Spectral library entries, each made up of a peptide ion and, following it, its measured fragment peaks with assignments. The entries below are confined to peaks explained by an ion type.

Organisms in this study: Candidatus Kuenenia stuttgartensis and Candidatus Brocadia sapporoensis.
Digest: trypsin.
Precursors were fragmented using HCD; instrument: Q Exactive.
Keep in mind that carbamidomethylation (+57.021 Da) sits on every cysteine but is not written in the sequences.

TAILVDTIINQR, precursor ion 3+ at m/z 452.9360
101.072	8	immonium Q
145.098	31	a2
158.093	4	y1-NH3
173.093	29	b2
175.120	26	y1
257.143	4	y4-NH3^2
268.167	4	b3-H2O
286.150	6	y2-NH3
286.177	30	b3
303.179	9	y2
316.152	4	internal VDT
328.188	4	internal LVD
328.225	4	internal TII
399.262	13	b4
400.195	12	y3-NH3
417.222	48	y3
470.338	8	a5
498.330	5	b5
512.297	3	y4-H2O
513.280	100	y4-NH3
530.307	85	y4
626.365	60	y5-NH3
643.391	11	y5
744.435	6	y6
859.470	6	y7
Conf.: 99%

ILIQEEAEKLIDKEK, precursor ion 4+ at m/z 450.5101
129.103	100	y1-H2O
130.087	32	y1-NH3
147.113	44	y1
199.182	65	a2
227.176	31	b2
258.147	18	y2-H2O
276.157	9	y2
312.120	4	internal EEA-H2O
330.129	4	internal EEA
386.242	4	y3-H2O
404.253	17	y3
437.277	4	y7^2
470.298	4	internal KLID
501.796	4	y8^2
519.279	16	y4
537.313	8	y9^2
601.838	4	y10^2
602.334	4	y10^2 13C
632.367	12	y5
666.357	6	y11^2
721.382	10	y12-H2O^2
721.876	15	y12-NH3^2
745.450	10	y6
873.547	6	y7
1202.672	4	y10
Conf.: 99%

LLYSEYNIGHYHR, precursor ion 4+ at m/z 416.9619
136.076	100	immonium Y
157.109	1	y1-H2O
158.093	2	y1-NH3
167.093	4	internal GH-CO
175.120	21	y1
189.088	2	internal SE-CO
195.089	8	internal GH
199.072	2	internal SE-H2O
199.181	22	a2
200.140	11	internal NI-CO
217.083	4	internal SE
223.108	4	internal YS-CO
227.176	15	b2
228.135	2	internal NI
233.093	7	internal YS-H2O
249.160	4	internal LY-CO
250.119	1	internal YN-CO
251.103	5	internal YS
273.135	2	internal HY-CO
277.154	1	internal LY
278.115	5	internal YN
295.151	2	y2-NH3
301.130	3	internal HY
306.655	10	y4^2
308.171	1	internal IGH
312.182	9	y2
335.166	13	y5^2
346.179	3	internal LYS-H2O
362.136	6	internal YSE-H2O
364.187	1	internal LYS
380.146	3	internal YSE
390.240	3	b3
391.708	7	y6^2
440.216	5	y7-NH3^2
448.730	3	y7^2
458.219	2	y3-NH3
459.262	2	b4-H2O
475.243	21	y3
477.270	1	b4
521.748	1	y8-NH3^2
530.262	2	y8^2
588.305	1	b5-H2O
612.302	8	y4
638.298	1	y10^2
652.298	2	y5-NH3
669.324	26	y5
782.410	3	y6
896.458	2	y7
Conf.: 99%

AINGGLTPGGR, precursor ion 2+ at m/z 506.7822
74.061	12	immonium T
86.097	100	immonium L/I
87.056	14	immonium N
112.088	9	immonium R-NH3
157.134	60	a2
158.093	16	y1-NH3
175.120	26	y1
185.130	16	b2
229.094	7	internal NGG
369.189	8	y4-NH3
386.216	29	y4
487.264	14	y5
600.346	5	y6
657.366	6	y7
714.393	15	y8
811.403	7	y9-NH3
828.433	22	y9
Conf.: 99%

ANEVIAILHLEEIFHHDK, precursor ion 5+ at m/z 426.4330
147.113	28	y1
169.061	27	b2-NH3
186.088	64	b2
298.105	32	b3-NH3
315.131	100	b3
364.236	24	internal ILH
397.174	18	b4-NH3
399.201	37	y3
414.201	25	b4
435.275	11	internal AILH
536.257	20	y4
652.830	10	y10^2
653.337	11	y10^2 13C
683.332	22	y5
709.360	11	y11^2
1167.591	15	y9
Conf.: 99%